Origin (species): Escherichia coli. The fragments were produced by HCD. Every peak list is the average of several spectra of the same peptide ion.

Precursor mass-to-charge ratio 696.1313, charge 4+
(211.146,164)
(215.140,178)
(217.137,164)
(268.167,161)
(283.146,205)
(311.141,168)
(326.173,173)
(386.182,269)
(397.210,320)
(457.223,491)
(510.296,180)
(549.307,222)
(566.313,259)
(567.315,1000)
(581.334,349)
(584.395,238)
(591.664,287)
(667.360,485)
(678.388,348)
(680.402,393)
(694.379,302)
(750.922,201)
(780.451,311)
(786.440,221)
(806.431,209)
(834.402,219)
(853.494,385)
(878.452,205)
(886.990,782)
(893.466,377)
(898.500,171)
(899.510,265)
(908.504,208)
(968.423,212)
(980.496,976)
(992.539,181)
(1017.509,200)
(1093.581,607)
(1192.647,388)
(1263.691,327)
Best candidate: TFHAPLIAGTPGLELAVISSSDETKVK
Confidence in the match: good
Alternative assignments: none close
Molecular formula: C125H205N31O40
Calculated monoisotopic mass: 2780.4960 Da
Bonds covered: 12 of 26
Stretches of unproven order: T1-H3, P5-L6, A8-G9, P11-L15, S21-K27
Annotated peaks:
m/z 806.431: y7
m/z 893.466: y8
m/z 980.496: y9
m/z 1093.581: y10
m/z 1192.647: y11
m/z 1263.691: y12
m/z 886.990: y17++
m/z 591.664: y17+++
m/z 386.182: b3
m/z 457.223: b4
m/z 667.360: b6
m/z 780.451: b7
m/z 908.504: b9
m/z 992.539: y20-H2O++
m/z 694.379: b14-H2O++
m/z 750.922: b15-H2O++
m/z 786.440: b16-H2O++
m/z 211.146: internal-PL
m/z 268.167: internal-PGL
m/z 397.210: internal-PGLE
m/z 510.296: internal-PGLEL
m/z 581.334: internal-PGLELA